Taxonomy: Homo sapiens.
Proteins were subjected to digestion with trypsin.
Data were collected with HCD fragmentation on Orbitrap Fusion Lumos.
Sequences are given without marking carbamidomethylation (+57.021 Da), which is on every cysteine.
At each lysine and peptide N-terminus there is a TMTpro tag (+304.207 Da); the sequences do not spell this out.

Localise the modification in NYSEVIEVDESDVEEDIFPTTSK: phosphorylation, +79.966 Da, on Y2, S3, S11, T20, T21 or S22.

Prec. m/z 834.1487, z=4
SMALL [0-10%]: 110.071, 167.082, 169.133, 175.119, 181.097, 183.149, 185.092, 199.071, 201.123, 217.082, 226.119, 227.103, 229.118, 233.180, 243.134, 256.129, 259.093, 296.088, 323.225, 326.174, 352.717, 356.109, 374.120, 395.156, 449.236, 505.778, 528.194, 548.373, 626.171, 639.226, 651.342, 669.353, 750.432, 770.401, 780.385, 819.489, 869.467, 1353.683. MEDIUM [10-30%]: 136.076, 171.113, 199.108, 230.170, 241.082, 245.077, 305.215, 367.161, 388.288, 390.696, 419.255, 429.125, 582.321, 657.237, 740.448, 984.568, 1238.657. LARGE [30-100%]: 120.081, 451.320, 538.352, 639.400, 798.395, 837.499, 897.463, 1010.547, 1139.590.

The modified residue is S11: NYSEVIEVDES(ph)DVEEDIFPTTSK. For b_4 at 798.395, b_5 at 897.463 and b_6 at 1010.547, S11 gives a match and placement on S3 gives none. Modification at S11 explains b_4 at 798.395, b_5 at 897.463 and b_6 at 1010.547; modification at Y2 does not. Looking at y_4 at 740.448, y_5 at 837.499 and y_6 at 984.568, the match is with S11, not with T20.

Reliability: confident, 99%
Peak identities: immonium F 120.081, immonium Y 136.076, internal PT-CO 171.113, internal PT-H2O 181.097, internal SE-H2O 199.071, internal PT 199.108, internal EV-CO 201.123, internal SE 217.082, internal EV 229.118, internal EE-H2O 241.082, internal IE 243.134, internal DE 245.077, internal EE 259.093, cleaved tag 305.215, internal EED-H2O 356.109, internal EED 374.120, b_1 419.255, y_1 451.320, y_2 538.352, b_2 582.321, y_3 639.400, b_3-H2O 651.342, b_3 669.353, y_4 740.448, a_4 770.401, b_4-H2O 780.385, b_4 798.395, y_5-H2O 819.489, y_5 837.499, a_5 869.467, b_5 897.463, y_6 984.568, b_6 1010.547, b_7 1139.590, b_8 1238.657, b_9 1353.683